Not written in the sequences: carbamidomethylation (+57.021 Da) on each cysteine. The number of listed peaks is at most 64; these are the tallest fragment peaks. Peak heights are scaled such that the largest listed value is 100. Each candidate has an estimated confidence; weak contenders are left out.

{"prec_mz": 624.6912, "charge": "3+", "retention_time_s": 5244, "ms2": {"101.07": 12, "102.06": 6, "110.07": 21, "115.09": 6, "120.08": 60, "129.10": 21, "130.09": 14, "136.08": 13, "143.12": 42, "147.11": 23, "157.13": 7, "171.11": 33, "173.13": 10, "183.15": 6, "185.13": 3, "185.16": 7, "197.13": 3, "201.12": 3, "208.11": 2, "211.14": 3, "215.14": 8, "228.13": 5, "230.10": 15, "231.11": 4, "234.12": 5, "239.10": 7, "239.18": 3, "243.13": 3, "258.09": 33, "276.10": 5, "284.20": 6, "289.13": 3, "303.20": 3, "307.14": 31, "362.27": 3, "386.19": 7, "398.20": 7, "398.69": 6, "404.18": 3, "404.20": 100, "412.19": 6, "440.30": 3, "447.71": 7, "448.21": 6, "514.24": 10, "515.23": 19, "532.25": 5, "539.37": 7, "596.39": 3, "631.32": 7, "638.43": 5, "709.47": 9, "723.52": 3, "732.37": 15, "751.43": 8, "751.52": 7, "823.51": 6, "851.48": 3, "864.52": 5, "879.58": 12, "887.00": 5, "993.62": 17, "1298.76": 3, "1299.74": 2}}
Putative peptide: VALVRVLQNFTVQPCK - almost certain, 99%
Formula: C84H142N24O22S; Error: +3.5 ppm; Matched intensity: 75%; Backbone bonds with an ion: 14 of 15; Protein: Cytochrome P450 3A13 (Cyp3a13, Q64464); Position in protein: 454-469; Stretches of unproven order: V4-R5
Labelled peaks: 147.11 y1; 307.14 y2; 404.20 y3; 532.25 y4; 631.32 y5; 732.37 y6; 851.48 y14²⁺; 887.00 y15²⁺; 171.11 b2; 284.20 b3; 539.37 b5; 638.43 b6; 751.52 b7; 879.58 b8; 993.62 b9; 129.10 y1-H2O; 130.09 y1-NH3; 289.13 y2-H2O; 386.19 y3-H2O; 514.24 y4-H2O; 515.23 y4-NH3; 143.12 a2; 723.52 a7; 157.13 int. AL-CO; 173.13 int. TV-CO; 185.13 int. AL; 201.12 int. TV; 228.13 int. VQ; 230.10 int. PC-CO; 258.09 int. PC; 440.30 int. ALVR; 101.07 immonium Q; 120.08 immonium F

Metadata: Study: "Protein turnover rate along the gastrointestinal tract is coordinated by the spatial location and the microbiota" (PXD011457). The origin of the sample is Mus musculus. Conditions of this sample: fraction: SAX fraction pH 3. Protease: trypsin. Fragmentation used: HCD.